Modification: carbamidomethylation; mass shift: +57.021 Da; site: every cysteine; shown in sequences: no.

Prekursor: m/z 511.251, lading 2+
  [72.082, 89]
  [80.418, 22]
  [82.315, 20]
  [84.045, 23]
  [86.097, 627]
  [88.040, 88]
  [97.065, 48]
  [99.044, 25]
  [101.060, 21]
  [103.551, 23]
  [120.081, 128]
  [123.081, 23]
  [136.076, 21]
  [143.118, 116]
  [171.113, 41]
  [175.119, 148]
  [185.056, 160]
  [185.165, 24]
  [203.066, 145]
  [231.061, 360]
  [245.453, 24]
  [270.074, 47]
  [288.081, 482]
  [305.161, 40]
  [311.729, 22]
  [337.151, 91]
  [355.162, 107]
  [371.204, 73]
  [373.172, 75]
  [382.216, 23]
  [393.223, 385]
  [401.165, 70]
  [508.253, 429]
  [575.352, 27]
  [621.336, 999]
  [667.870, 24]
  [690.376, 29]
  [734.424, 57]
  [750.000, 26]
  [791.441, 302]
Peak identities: [(175.119, "y1 +R"), (393.223, "y3 +AF"), (508.253, "y4 +D"), (621.336, "y5 +L"), (734.424, "y6 +L"), (791.441, "y7 +G"), (231.061, "b2 +DD"), (288.081, "b3 +G"), (401.165, "b4 +L"), (305.161, "y2-NH3"), (270.074, "b3-H2O"), (88.040, "a1"), (203.066, "a2"), (373.172, "a4"), (143.118, "int GL-CO"), (171.113, "int GL"), (86.097, "L/I immonium"), (120.081, "F immonium")]
Best hit: DDGLLDAFR (0.99)
Molecular formula: C44H68N12O16
Backbone bonds with an ion: 6 of 8
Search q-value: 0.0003
From protein: DNA polymerase I (polA, Q9HT80)
Location: 705-713
Protein's organism: Pseudomonas aeruginosa
Stretches of unproven order: A7-F8

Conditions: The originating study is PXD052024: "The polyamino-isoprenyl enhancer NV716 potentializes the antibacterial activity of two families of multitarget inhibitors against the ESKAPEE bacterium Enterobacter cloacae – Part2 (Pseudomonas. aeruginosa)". Taxon: Pseudomonas aeruginosa BWHPSA046. Recorded for this sample: strain: PAO1; material: total cell lysate; extract: streptavidin enrichment of desthiobiotin-clicked proteins. Peptides were generated by digestion with trypsin. Mass spectrometer used: Q Exactive Plus. Peaks come from MaxQuant's processed lists, in which most multiply charged fragments are given as 1+.